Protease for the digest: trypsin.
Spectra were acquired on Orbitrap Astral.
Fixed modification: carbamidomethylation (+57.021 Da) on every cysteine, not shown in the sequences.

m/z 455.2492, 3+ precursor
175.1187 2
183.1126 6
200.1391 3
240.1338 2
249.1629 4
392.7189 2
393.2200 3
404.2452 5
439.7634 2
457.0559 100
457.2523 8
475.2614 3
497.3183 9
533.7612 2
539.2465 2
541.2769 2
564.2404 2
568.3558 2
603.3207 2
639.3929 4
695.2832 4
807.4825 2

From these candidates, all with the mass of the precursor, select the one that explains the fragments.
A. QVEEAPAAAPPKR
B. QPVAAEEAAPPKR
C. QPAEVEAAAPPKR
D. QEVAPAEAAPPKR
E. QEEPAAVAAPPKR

A, peptide QVEEAPAAAPPKR. The b and y ion matches total 8 for A, 5 for B, 5 for C, 5 for D and 5 for E.

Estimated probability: 99%
Peaks accounted for:
- y1, 175.1187
- a2, 200.1391
- y4++, 249.1629
- y8++, 404.2452
- y9++, 439.7634
- y4, 497.3183
- b5-H2O, 539.2465
- y5, 568.3558
- y6, 639.3929
- y8, 807.4825